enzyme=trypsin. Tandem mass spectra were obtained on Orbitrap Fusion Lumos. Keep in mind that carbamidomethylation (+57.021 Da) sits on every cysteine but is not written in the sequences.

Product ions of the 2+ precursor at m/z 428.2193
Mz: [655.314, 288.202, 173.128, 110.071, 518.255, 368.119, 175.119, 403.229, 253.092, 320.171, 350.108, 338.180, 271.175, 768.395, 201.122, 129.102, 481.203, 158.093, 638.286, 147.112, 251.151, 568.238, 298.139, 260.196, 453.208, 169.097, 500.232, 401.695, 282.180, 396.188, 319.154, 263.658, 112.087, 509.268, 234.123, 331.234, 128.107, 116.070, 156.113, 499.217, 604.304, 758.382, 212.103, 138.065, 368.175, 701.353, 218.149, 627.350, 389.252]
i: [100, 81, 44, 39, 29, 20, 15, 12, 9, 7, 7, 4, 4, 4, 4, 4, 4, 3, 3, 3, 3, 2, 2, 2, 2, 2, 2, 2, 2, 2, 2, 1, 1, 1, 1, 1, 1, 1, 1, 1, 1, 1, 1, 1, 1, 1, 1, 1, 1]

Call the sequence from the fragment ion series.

Precursor: m/z 428.2193; charge: 2+; neutral mass: 854.424 Da.

y ladder as read from the C-terminus, with water plus a proton (19.018) as the base:
y1 175.119: +156.101 = R
y2 288.202: +113.083 = L/I
y3 403.229: +115.027 = D
y4 518.255: +115.026 = D
y5 655.314: +137.059 = H
y6 768.395: +113.081 = L/I
Step from the last y ion to MH+: 87.04 = S

b ladder, starting at 1.007 for a proton, read from the N-terminus:
b2 201.122: +200.115 = tentatively L/I + S, or T + V, order unknown
b3 338.180: +137.058 = H
b4 453.208: +115.028 = D
b5 568.238: +115.030 = D
Beyond the last b ion, up to the whole peptide (MH+, less water): 269.18 = tentatively L/I + R, order unknown

The matched sequence, SLHDDLR, has a theoretical mass of 854.425 Da. The ladders do not distinguish L from I.

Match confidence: 0.99
Peak assignments:
- y5, 655.314
- y2, 288.202
- a2, 173.128
- immonium H, 110.071
- y4, 518.255
- internal HDD, 368.119
- y1, 175.119
- y3, 403.229
- internal HD, 253.092
- b3-H2O, 320.171
- b3, 338.180
- y2-NH3, 271.175
- y6, 768.395
- b2, 201.122
- internal LHDD, 481.203
- y1-NH3, 158.093
- y5-NH3, 638.286
- internal LH, 251.151
- b5, 568.238
- b4, 453.208
- y5-H2O²⁺, 319.154
- immonium R-NH3, 112.087